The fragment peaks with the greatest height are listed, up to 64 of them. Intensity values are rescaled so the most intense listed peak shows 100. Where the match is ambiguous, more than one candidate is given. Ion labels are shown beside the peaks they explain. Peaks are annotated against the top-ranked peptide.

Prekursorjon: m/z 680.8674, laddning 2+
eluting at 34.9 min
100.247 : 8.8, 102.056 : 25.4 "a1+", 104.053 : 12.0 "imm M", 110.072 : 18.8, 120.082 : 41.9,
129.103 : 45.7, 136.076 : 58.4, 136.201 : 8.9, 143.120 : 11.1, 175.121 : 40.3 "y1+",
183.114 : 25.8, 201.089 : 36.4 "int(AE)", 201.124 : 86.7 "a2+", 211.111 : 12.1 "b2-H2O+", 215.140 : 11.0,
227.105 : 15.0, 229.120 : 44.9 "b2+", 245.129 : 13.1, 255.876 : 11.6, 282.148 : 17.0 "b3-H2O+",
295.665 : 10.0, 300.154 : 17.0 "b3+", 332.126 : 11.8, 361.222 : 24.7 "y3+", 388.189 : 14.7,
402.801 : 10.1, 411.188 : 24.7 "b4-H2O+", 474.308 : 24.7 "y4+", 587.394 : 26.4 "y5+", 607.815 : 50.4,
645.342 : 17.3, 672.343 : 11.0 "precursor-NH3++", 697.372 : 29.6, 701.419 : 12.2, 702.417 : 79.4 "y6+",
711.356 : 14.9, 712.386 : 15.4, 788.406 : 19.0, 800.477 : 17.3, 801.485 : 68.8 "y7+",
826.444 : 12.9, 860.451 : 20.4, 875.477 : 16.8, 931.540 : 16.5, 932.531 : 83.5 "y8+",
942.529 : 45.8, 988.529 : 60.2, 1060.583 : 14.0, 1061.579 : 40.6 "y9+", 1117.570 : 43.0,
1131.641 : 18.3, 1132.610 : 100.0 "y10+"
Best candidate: EVAEMVN(deam)IISVR (99%)
Elemental formula: C58H101N15O20S
Calculated mass: 1359.7068 Da
Precursor mass error: +9.9 ppm
Bond coverage: 9 of 11
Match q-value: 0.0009
From protein: UTP--glucose-1-phosphate uridylyltransferase (galU, A0A4P6HL27)
Measured neutral mass: 1359.720 Da
Residues whose order the peaks leave open: E1-V2, S10-V11

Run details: The proteins underwent trypsin digestion. Acquired on Orbitrap Exploris 480 with HCD.